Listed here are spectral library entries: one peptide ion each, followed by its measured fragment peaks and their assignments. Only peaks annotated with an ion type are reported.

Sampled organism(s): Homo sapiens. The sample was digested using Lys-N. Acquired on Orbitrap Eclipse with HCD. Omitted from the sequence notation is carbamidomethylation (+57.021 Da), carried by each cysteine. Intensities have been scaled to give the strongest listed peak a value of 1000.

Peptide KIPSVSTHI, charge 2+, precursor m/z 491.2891
132.1017 | 26 y(1)
157.0966 | 28 int(PS-CO)
185.0920 | 48 int(PS)
214.1914 | 30 a(2)
224.1764 | 69 b(2)-H2O
225.1601 | 29 b(2)-NH3
239.1131 | 25 int(TH)
242.1862 | 117 b(2)
269.1599 | 226 y(2)
326.1461 | 28 int(STH)
370.2085 | 72 y(3)
370.6995 | 381 y(7)++
457.2399 | 109 y(4)
472.2410 | 43 int(PSVST)
556.3056 | 88 y(5)
609.2974 | 180 int(PSVSTH)
625.3293 | 34 y(6)-H2O
643.3384 | 196 y(6)
722.3811 | 122 y(7)-H2O
740.3917 | 1000 y(7)
853.4724 | 59 y(8)
Probability correct: 0.99

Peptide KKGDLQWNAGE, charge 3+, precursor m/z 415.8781
129.1019 | 773 b(2)++
130.0502 | 754 y(1)-H2O
148.0599 | 1000 y(1)
159.0915 | 736 W immonium
187.0713 | 273 y(2)-H2O
205.0819 | 543 y(2)
301.1296 | 95 int(WN)
477.2470 | 175 b(8)-NH3++
485.7591 | 227 b(8)++
521.2724 | 158 b(9)++
542.3268 | 136 b(5)
670.3860 | 281 b(6)
Probability correct: 0.99